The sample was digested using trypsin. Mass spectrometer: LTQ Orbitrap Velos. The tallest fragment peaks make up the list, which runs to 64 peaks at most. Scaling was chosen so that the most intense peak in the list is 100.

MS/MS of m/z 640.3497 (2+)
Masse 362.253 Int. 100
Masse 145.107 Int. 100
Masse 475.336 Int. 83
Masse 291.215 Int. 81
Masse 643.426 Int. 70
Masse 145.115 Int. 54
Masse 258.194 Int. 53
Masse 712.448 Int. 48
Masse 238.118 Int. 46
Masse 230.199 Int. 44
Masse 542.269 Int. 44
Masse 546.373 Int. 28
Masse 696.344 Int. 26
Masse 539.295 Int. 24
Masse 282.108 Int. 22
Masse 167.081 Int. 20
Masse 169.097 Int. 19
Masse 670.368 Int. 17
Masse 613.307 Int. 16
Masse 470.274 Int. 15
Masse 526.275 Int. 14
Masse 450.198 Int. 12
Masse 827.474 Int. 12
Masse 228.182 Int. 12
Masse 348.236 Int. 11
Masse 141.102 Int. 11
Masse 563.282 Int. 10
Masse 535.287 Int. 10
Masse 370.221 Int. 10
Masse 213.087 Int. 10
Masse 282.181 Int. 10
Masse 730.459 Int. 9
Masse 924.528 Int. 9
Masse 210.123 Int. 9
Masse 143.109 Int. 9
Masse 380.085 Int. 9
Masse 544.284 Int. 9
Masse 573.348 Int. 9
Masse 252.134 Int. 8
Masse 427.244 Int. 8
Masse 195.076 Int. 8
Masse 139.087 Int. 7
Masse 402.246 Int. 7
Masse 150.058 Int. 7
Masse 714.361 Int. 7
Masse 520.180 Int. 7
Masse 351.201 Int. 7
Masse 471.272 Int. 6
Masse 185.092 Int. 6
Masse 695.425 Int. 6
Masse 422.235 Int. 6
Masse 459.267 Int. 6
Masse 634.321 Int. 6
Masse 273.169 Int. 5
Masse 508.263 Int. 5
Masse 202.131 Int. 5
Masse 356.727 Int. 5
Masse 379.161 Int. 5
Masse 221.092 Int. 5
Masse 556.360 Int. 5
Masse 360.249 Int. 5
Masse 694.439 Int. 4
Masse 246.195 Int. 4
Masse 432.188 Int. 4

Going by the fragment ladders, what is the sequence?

A neutral mass of 1278.685 Da follows from the precursor at m/z 640.3497 with charge 2+.

y ladder (C-terminus first), start = water + proton (19.018):
y1 291.215: +272.197 = K(+144.10)
y2 362.253: +71.038 = A
y3 475.336: +113.083 = L/I
y4 546.373: +71.037 = A
y5 643.426: +97.053 = P
What remains between the final y ion and the whole peptide (MH+)? 636.27 = an unassigned stretch

Reading the b ions from the N-terminus, with a proton (1.007) as the start:
b1 258.194: +257.187 = L/I with the terminal +144.10
b3 470.274: +212.080 = a mass that would fit D + P

Between the cleavages of b 470.274 and y 643.426, by the precursor mass: 167.00 = S(+79.97)

Putting the steps together: (itraq4)-L<gap 212.080>S(ph)PALAK(itraq4). This is not a full sequence. L = Leu or Ile.

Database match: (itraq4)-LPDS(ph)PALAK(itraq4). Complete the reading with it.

The gap of 212.080 is PD, calculated 212.080.
Peptide mass: 1278.683 Da (calculated).

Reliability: 99%
Fragment ions: y1 = 291.215 | y2 = 362.253 | y3 = 475.336 | y4 = 546.373 | y5 = 643.426 | b1 = 258.194 | b3 = 470.274 | y6-H3PO4 = 712.448 | y6-H3PO4(2+) = 356.727 | y7-H3PO4 = 827.474 | y8-H3PO4 = 924.528 | b4-H3PO4 = 539.295 | a1 = 230.199 | PA-CO internal = 141.102 | PA internal = 169.097 | PD-CO internal = 185.092 | PD internal = 213.087 | PAL internal = 282.181 | PDS(ph) internal = 380.085